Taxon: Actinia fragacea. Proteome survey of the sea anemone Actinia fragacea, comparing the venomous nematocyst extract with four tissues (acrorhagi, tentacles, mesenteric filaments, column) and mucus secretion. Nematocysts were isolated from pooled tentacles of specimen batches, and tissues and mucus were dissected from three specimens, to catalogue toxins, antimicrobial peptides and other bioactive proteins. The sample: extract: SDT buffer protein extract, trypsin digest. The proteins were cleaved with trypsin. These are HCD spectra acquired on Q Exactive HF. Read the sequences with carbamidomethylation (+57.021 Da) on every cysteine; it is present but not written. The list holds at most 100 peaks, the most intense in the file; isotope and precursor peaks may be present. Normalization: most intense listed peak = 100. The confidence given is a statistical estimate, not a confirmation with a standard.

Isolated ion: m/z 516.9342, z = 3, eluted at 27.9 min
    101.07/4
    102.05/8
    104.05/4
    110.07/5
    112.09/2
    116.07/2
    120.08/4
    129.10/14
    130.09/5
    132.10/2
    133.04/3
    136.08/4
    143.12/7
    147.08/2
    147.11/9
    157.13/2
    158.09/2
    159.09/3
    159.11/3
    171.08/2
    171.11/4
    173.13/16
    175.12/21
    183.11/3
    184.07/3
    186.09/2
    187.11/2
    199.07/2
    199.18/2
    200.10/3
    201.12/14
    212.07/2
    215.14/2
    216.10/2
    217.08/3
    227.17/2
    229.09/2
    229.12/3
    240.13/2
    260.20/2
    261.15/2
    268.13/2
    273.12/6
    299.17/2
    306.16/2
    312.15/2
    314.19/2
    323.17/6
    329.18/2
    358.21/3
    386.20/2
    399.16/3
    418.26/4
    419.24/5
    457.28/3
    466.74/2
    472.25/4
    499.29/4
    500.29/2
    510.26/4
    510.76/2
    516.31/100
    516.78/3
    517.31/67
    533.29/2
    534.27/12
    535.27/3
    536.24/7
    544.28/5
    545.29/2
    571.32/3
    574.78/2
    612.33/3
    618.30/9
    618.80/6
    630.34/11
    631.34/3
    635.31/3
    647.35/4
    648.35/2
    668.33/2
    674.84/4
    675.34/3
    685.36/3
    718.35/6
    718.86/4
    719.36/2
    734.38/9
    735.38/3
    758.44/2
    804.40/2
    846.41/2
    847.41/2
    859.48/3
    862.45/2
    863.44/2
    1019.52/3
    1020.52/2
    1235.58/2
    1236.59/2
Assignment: ISLSECTKPN[Deamidated]GTLK [98%]
Mods: deamidation on N10
Molecular formula: C65H113N17O24S
Theoretical neutral mass: 1547.7865 Da
Error: -3.7 ppm
Bond coverage: 12 of 13
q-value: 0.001
Source protein: alpha-mannosidase (LOC116306334, A0A6P8J3R6)
Neutral mass: 1547.781 Da
Residues whose order the peaks leave open: G11-T12
Peak labels: 102.05 (imm(E)), 129.10 (y1-H2O+), 130.09 (y1-NH3+), 133.04 (imm(C(cam))), 147.11 (y1+), 173.13 (a2+), 183.11 (b2-H2O+), 201.12 (b2+), 260.20 (y2+), 418.26 (y4+), 510.26 (y9++), 510.76 (y9++ M+1), 533.29 (y5+), 574.78 (y10++), 612.33 (y6-H2O+), 618.30 (y11++), 618.80 (y11++ M+1), 630.34 (y6+), 631.34 (y6+ M+1), 674.84 (y12++), 675.34 (y12++ M+1), 718.35 (y13++), 718.86 (y13++ M+1), 719.36 (y13++ M+2), 758.44 (y7+), 859.48 (y8+), 1019.52 (y9+), 1020.52 (y9+ M+1), 1235.58 (y11+), 1236.59 (y11+ M+1)